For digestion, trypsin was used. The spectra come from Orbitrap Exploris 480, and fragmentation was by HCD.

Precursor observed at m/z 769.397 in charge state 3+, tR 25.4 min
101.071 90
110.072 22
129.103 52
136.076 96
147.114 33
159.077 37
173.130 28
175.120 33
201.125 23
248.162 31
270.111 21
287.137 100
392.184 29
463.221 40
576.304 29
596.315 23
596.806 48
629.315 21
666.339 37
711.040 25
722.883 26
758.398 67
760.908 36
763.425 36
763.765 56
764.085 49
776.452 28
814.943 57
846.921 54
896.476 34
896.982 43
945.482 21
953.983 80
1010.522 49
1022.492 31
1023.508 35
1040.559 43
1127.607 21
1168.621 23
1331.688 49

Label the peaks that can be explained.
| m/z | ion |
|---|---|
| 101.071 | immonium Q |
| 110.072 | immonium H |
| 129.103 | y1-H2O |
| 136.076 | immonium Y |
| 147.114 | y1 |
| 159.077 | b2 |
| 270.111 | b3-NH3 |
| 287.137 | b3 |
| 392.184 | internal IDY |
| 463.221 | internal DYLA |
| 576.304 | y10-NH3++ |
| 666.339 | y11++ |
| 722.883 | y12++ |
| 758.398 | y13++ |
| 814.943 | y14++ |
| 896.476 | y15++ |
| 896.982 | y15++ isotope |
| 945.482 | y16-NH3++ |
| 953.983 | y16++ |
| 1010.522 | y17++ |
| 1023.508 | y9-NH3 |
| 1040.559 | y9 |
| 1168.621 | y10 |
| 1331.688 | y11 |

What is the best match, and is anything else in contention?
#1 TGQIDYLAIYQSDAKQNHLK (prob. 0.99)

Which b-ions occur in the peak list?
b2 and b3.

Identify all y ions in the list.
y1, y9, y10, y11, y12, y13, y14, y15, y16 and y17.

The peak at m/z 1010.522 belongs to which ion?
The signal at m/z 1010.522 is annotated y17++: the last 17 residues (IDYLAIYQSDAKQNHLK), charge 2+.

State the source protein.
Molybdate/tungstate-binding protein WtpA (DEACI_1418, A0A8S0X4U6), residues 233 to 252.